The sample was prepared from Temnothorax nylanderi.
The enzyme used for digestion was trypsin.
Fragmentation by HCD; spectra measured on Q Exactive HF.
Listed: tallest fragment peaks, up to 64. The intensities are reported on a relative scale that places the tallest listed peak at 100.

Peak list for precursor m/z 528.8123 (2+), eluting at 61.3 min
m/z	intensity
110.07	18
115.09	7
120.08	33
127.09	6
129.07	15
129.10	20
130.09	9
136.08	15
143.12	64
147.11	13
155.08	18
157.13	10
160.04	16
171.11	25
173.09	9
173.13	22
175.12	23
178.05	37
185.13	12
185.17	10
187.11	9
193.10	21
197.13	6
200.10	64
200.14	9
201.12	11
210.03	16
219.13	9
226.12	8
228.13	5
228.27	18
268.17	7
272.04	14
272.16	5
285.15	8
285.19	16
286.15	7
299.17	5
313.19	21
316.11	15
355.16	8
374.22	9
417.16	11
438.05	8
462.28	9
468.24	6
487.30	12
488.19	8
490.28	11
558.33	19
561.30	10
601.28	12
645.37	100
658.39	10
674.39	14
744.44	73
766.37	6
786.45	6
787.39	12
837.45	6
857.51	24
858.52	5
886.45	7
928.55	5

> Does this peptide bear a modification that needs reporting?
No.

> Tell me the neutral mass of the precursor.
Taking the proton mass 1.00728 off the m/z and then multiplying by 2 gives 1055.610 Da.

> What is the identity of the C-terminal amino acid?
R, that is, arginine.

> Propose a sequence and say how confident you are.
GAALVSAIAQR (confidence 0.99)

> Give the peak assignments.
129.07 b2 | 175.12 y1 | 200.10 b3 | 272.16 internal SAI | 285.19 a4 | 286.15 y2-NH3 | 313.19 b4 | 374.22 y3 | 487.30 y4 | 558.33 y5 | 645.37 y6 | 744.44 y7 | 928.55 y9

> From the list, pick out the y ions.
y1, y3, y4, y5, y6, y7 and y9.

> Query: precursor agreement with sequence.
The deviation from the calculated m/z of 528.8116 is +1.2 ppm.